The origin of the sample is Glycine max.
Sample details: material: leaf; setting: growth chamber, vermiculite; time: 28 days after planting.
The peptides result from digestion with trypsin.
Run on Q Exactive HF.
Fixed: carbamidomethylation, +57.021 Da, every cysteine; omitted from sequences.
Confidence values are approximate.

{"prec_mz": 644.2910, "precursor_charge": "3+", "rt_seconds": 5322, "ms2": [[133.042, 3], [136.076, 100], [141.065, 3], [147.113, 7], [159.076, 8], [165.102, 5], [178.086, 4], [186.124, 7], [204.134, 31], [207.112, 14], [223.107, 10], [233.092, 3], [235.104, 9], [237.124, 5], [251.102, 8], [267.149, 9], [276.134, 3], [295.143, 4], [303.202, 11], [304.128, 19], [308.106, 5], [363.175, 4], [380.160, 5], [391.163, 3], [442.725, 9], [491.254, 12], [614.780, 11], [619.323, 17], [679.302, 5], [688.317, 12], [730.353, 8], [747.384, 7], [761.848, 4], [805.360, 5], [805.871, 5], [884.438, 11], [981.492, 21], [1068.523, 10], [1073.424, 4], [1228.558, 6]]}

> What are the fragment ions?
- 136.076: imm. Y
- 204.134: y2
- 981.492: y10
- 304.128: b3-18
- 619.323: y7
- 491.254: y10^2+
- 688.317: y13^2+
- 303.202: y3
- 614.780: y12^2+
- 884.438: y9
- 1068.523: y11
- 223.107: YS-28 internal
- 267.149: FF-28 internal
- 442.725: y9^2+
- 251.102: YS internal
- 730.353: y8-17
- 159.076: b2
- 186.124: y2-18
- 147.113: y1
- 747.384: y8
- 1228.558: y12
- 679.302: y13-18^2+
- 308.106: FC internal
- 805.360: y15^2+
- 761.848: y14^2+
- 295.143: FF internal
- 363.175: PHQ internal
- 133.042: imm. C(cam)
- 141.065: b2-18
- 233.092: YS-18 internal
- 391.163: b4-18

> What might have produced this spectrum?
GTYSFFCSPHQGAGMVGK (firm)

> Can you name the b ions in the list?
b2.

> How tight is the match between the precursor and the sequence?
Error in ppm: +0.5 (calculated m/z 644.2907).

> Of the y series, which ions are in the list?
y1, y2, y3, y7, y8, y9, y10, y11, y12, y13, y14 and y15.

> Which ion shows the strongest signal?
The peak at m/z 136.076 belongs to imm. Y, i.e. the immonium ion of tyrosine.